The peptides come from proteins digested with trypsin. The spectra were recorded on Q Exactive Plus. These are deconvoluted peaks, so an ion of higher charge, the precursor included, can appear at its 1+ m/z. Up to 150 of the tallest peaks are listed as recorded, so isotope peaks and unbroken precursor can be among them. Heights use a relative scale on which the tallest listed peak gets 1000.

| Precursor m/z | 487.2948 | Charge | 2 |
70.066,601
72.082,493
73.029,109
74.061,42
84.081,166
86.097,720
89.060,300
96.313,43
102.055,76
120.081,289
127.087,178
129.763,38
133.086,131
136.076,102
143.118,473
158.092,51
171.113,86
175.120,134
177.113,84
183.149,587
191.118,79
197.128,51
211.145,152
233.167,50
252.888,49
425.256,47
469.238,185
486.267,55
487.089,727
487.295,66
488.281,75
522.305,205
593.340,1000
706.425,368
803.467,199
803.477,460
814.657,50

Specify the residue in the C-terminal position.
Arginine, written R.

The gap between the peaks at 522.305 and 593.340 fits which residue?
A gap of 71.035 fits alanine (A), residue mass 71.037.

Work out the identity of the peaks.
70.07 Imm-P | 86.10 Imm-L/I | 120.08 Imm-F | 143.12 a2+ | 158.09 y1-NH3+ | 171.11 b2+ | 175.12 y1+ | 183.15 internal-LP-CO | 211.15 internal-LP | 487.30 p++ | 522.31 y4+ | 593.34 y5+ | 706.43 y6+ | 803.48 y7+

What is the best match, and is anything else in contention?
GLPLASLFR - almost certain

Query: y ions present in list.
y1, y4, y5, y6 and y7.

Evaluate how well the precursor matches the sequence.
The m/z calculates to 487.2951, so the error is -0.6 ppm.

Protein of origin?
EAL domain-containing protein (ALP65_00108, A0A3M5DU38), residues 291 to 299; the same sequence is also encoded elsewhere (other genes: 8).